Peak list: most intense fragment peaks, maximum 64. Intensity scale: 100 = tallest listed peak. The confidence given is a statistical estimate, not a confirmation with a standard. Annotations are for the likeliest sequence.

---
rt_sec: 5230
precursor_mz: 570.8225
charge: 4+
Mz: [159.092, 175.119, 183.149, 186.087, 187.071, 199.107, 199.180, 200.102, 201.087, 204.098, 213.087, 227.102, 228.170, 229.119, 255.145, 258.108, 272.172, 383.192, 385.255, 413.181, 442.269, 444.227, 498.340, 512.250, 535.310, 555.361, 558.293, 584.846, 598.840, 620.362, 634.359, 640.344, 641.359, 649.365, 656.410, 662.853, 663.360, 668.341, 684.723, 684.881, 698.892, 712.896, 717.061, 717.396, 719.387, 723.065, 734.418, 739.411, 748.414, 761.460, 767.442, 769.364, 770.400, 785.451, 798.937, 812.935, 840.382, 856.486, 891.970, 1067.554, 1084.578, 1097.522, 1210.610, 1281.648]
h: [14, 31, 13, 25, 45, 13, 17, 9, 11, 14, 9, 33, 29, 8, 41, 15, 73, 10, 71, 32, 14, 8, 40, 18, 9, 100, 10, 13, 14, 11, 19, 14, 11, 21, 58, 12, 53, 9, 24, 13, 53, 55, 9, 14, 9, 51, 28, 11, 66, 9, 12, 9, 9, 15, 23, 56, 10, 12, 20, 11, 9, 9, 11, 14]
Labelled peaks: [(175.12, "y1"), (272.17, "y2"), (385.26, "y3"), (498.34, "y4"), (555.36, "y5"), (656.41, "y6"), (785.45, "y7"), (856.49, "y8"), (761.46, "y14^2"), (684.72, "y19^3"), (723.07, "y20^3"), (229.12, "b2"), (558.29, "b10^2"), (663.36, "b12^2"), (712.90, "b13^2"), (748.41, "b14^2"), (812.94, "b15^2"), (891.97, "b17^2"), (255.15, "y2-17"), (767.44, "y7-18"), (739.41, "b14-18^2"), (201.09, "internal AE")]
Candidates, best first:
1. IDGRDTTTVRPIVAETGLLPR - 99%
Mass error: +0.5 ppm; Explained intensity: 55%; Cleavages seen: 13 of 20; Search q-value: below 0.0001; From protein: Polyribonucleotide nucleotidyltransferase (pnp, Q5LN23); Organism: Ruegeria pomeroyi; Neutral mass: 2279.261 Da; Residues the ladder does not order: G3-T7, T8-R10, P11-I12

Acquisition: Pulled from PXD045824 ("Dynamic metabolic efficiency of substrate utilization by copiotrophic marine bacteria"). Species listed for the study: Alteromonas macleodii and Ruegeria pomeroyi DSS-3. Sample details: strain: DSS-3; material: cells; medium: glucose + acetate. The sample was digested using trypsin. Acquired on Orbitrap Fusion.